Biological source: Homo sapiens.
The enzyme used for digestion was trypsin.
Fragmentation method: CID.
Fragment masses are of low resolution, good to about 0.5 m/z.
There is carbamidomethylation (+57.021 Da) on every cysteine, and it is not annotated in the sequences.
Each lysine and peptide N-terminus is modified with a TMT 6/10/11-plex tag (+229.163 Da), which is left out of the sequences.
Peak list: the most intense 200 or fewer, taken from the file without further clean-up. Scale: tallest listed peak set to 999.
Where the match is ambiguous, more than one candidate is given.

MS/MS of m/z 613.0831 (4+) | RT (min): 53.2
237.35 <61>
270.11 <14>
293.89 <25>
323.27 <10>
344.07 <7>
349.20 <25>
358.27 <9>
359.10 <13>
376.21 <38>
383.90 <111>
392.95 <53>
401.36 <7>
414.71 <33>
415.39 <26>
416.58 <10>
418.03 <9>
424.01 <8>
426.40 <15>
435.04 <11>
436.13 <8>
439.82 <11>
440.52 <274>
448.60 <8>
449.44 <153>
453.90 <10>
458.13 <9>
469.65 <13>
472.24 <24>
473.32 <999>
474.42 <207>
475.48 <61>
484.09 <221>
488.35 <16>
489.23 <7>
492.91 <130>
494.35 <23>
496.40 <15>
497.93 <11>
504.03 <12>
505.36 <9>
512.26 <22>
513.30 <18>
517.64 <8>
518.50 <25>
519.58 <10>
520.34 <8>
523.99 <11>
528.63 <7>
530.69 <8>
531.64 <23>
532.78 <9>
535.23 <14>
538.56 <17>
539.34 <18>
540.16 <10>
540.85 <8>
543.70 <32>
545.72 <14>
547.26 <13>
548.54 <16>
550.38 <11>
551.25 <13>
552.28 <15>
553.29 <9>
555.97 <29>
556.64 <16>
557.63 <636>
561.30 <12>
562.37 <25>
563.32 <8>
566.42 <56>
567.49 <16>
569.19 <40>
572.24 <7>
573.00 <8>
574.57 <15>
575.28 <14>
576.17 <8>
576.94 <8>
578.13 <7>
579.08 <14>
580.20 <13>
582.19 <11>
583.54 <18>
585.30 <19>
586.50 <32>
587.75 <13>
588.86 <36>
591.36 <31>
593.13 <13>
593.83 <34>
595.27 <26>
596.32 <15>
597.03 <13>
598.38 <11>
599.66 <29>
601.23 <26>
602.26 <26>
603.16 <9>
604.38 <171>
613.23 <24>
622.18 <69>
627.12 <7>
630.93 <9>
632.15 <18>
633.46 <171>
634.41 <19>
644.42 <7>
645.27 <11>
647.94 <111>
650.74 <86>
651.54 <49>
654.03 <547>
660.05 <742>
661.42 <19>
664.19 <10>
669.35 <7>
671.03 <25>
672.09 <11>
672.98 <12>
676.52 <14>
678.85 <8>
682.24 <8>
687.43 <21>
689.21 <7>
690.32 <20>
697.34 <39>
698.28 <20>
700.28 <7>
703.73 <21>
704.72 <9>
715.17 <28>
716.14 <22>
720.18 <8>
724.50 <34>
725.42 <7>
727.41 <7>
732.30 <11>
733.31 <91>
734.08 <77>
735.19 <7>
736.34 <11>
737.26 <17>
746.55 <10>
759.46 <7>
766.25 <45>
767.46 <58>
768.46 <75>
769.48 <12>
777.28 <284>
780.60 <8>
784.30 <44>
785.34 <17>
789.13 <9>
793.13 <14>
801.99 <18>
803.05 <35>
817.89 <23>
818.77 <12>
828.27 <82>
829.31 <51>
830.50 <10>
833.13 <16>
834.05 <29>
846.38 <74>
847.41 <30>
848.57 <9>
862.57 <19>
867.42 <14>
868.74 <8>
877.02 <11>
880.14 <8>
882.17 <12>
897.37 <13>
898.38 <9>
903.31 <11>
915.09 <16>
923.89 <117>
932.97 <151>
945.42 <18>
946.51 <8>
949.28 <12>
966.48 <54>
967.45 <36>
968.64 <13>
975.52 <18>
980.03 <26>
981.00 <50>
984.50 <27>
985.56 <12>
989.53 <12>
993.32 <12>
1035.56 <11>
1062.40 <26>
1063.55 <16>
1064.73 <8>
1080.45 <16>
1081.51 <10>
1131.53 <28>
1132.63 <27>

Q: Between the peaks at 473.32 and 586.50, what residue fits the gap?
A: Gap 113.18: leucine or isoleucine (L/I), residue mass 113.08.

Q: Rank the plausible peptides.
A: QGPGQSLSFPENYQTLPK
Confidence in the match: 99%

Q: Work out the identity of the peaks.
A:
mz,ion
473.32,y(2)
660.05,y(9)^2+
557.63,b(9)-H2O^2+
777.28,y(11)^2+
474.42,y(2) M+1
449.44,b(7)^2+
492.91,b(8)^2+
923.89,b(15)-H2O^2+ or b(15)-NH3^2+
733.31,y(10)^2+
966.48,b(8)-H2O
784.30,b(6)
697.34,b(5)
376.21,y(1)
586.50,y(3)
1131.53,b(9)
984.50,b(8)
415.39,b(2)
512.26,b(3)
687.43,y(4)
698.28,b(5) M+1
785.34,b(6) M+1
985.56,b(8) M+1
416.58,b(2) M+1